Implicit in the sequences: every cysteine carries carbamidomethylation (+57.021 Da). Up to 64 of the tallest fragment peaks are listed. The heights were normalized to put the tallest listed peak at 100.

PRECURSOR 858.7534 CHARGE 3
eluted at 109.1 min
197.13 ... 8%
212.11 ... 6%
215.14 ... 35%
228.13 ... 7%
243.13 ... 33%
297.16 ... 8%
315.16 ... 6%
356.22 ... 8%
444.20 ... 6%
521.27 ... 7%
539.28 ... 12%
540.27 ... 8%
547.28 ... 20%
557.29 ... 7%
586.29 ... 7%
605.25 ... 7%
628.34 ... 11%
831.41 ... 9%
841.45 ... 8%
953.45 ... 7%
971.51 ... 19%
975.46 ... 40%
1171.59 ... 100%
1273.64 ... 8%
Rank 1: ELLNSLGGESSGGTTPVGSFHTEAAR
Confidence: 0.90
Mods: none; Monoisotopic mass: 2573.2358 Da; Precursor error: +1.0 ppm; Explained intensity: 77%; Protein's organism: Mus musculus; Measured neutral mass: 2573.238 Da
Assigned peaks:
ion	m/z
y11	1171.59
y9	975.46
a2	215.14
b2	243.13
y5	547.28
b5-H2O	539.28
y7	831.41
internal LNS-H2O	297.16
b3	356.22
internal PV	197.13
internal LN	228.13
y11(2+)	586.29
b5	557.29
internal LNS	315.16

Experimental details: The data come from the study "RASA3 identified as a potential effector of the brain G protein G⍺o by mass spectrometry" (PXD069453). Origin (species): Mus musculus. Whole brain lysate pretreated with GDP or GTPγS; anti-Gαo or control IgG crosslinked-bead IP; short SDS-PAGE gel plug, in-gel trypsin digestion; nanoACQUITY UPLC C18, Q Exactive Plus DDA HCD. Recorded for this sample: material: whole brain lysate immunoprecipitate; treatment: control IgG IP; extract: gel plug in-gel tryptic digest. Proteolysis was carried out with trypsin. Data acquired on Q Exactive Plus.